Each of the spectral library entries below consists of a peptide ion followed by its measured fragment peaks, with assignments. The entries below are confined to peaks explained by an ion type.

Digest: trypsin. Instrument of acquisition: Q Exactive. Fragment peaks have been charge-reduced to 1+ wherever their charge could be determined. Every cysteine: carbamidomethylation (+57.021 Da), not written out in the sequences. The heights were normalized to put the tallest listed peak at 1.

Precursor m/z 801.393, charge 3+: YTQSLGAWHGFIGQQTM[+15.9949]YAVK
(101.071,0.259) "imm(Q)"; (110.071,0.144) "imm(H)"; (120.080,0.068) "imm(F)"; (129.066,0.041) "internal GA"; (129.102,0.095) "y1-H2O"; (130.086,0.078) "y1-NH3"
(136.075,1.000) "imm(Y)"; (147.112,0.143) "y1"; (159.091,0.086) "imm(W)"; (186.087,0.204) "internal GQ"; (198.087,0.048) "internal QS-H2O"; (212.103,0.035) "internal TQ-H2O"
(216.098,0.039) "internal QS"; (230.112,0.075) "internal TQ"; (237.123,0.292) "a2"; (246.180,0.054) "y2"; (247.107,0.091) "b2-H2O"; (265.117,0.140) "b2"
(299.133,0.030) "internal TQS-H2O"; (317.144,0.039) "internal TQS"; (317.215,0.050) "y3"; (324.144,0.048) "internal WH"; (375.166,0.072) "b3-H2O"; (452.202,0.038) "internal GAWH"
(480.281,0.046) "y4"; (728.354,0.034) "y6"; (832.392,0.033) "y14-H2O++"; (856.403,0.042) "y7"; (1041.502,0.048) "y9"; (1431.723,0.083) "y13-CH4SO"
(1495.721,0.100) "y13"; (1809.860,0.069) "y16"; (1922.945,0.076) "y17"; (1945.967,0.064) "y18-CH4SO"; (2009.955,0.097) "y18"
Conf.: very strong, 99%

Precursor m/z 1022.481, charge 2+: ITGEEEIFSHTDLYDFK
(102.055,0.117) "imm(E)"; (110.071,0.167) "imm(H)"; (120.081,0.484) "imm(F)"; (129.102,0.470) "y1-H2O"; (130.086,0.302) "y1-NH3"; (136.075,0.625) "imm(Y)"
(147.112,0.514) "y1"; (187.143,0.280) "a2"; (197.128,0.108) "b2-H2O"; (215.138,0.272) "b2"; (254.149,0.207) "b3-H2O"; (276.170,0.115) "y2-H2O"
(288.117,0.253) "internal TGE"; (294.180,1.000) "y2"; (316.114,0.152) "internal GEE"; (372.174,0.088) "internal EEI"; (401.203,0.100) "b4"; (409.207,0.281) "y3"
(417.160,0.155) "internal TGEE"; (445.156,0.093) "internal GEEE"; (572.271,0.128) "y4"; (659.282,0.190) "b6"; (685.350,0.192) "y5"; (901.422,0.238) "y7"
(1038.487,0.178) "y8"; (1125.510,0.435) "y9"; (1272.583,0.443) "y10"; (1385.667,0.132) "y11"; (1829.807,0.152) "y15"; (1930.842,0.189) "y16"
Conf.: very strong, 99%

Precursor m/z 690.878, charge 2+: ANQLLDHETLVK
(101.071,0.947) "imm(Q)"; (110.071,0.250) "imm(H)"; (129.102,0.593) "y1-H2O"; (130.086,0.715) "y1-NH3"; (147.112,1.000) "y1"; (158.091,0.061) "a2"
(169.060,0.344) "b2-NH3"; (186.087,0.645) "b2"; (197.128,0.068) "internal TL-H2O"; (214.153,0.136) "internal QL-CO"; (215.138,0.091) "internal TL"; (225.097,0.063) "internal DH-CO"
(242.149,0.067) "internal QL"; (243.108,0.173) "internal NQ"; (246.180,0.411) "y2"; (253.092,0.123) "internal DH"; (267.107,0.078) "internal HE"; (297.117,0.323) "b3-NH3"
(314.144,0.946) "b3"; (356.192,0.077) "internal NQL"; (382.134,0.086) "internal DHE"; (399.234,0.062) "a4"; (427.229,0.162) "b4"; (460.312,0.205) "y4"
(481.236,0.081) "internal HETL"; (589.345,0.189) "y5"; (655.349,0.068) "b6"; (682.360,0.116) "parent-NH3++"; (726.413,0.320) "y6"; (841.433,0.374) "y7"
(921.445,0.121) "b8"; (954.517,0.665) "y8"; (1004.465,0.133) "b9-H2O"; (1022.477,0.165) "b9"; (1067.595,0.346) "y9"; (1117.557,0.086) "b10-H2O"
(1118.536,0.075) "b10-NH3"; (1135.552,0.151) "b10"; (1178.628,0.311) "y10-NH3"
Conf.: very strong, 99%